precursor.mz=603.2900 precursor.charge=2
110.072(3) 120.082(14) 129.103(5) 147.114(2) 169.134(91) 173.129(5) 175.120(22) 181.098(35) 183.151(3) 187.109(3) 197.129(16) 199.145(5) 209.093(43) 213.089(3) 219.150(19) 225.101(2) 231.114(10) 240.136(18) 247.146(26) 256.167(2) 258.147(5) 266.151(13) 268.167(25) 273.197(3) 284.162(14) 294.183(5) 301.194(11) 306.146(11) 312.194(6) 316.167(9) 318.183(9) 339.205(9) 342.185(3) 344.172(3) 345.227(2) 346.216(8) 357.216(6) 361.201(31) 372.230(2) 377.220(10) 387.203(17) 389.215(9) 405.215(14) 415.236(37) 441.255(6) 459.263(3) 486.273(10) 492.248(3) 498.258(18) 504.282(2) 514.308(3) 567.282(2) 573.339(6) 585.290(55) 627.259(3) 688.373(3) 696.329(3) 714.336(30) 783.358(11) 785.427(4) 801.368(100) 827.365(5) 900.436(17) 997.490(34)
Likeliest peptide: [Gln->pyro-Glu]-QPPVSESHWR
Conf.: 99%
Modified residues: cyclisation to pyroglutamate on the N-terminus
Calculated monoisotopic mass: 1204.5625 Da
Backbone bonds with an ion: 8 of 9
Organism: Homo sapiens
Neutral mass: 1204.565 Da
Stretches of unproven order: Q1-P2
Fragment matches:
175.120  y(1)
361.201  y(2)
498.258  y(3)
585.290  y(4)
714.336  y(5)
801.368  y(6)
900.436  y(7)
997.490  y(8)
209.093  b(2)
306.146  b(3)
405.215  b(4)
492.248  b(5)
344.172  y(2)-NH3
567.282  y(4)-H2O
696.329  y(5)-H2O
783.358  y(6)-H2O
387.203  b(4)-H2O
827.365  b(8)-H2O
181.098  a(2)
377.220  a(4)
169.134  internal PV-CO
187.109  internal VS
197.129  internal PV
225.101  internal SH
266.151  internal PVS-H2O
284.162  internal PVS
294.183  internal PPV
110.072  Imm-H

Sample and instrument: Taxon: Homo sapiens. Proteolysis was carried out with trypsin. Which fragmentation method? HCD.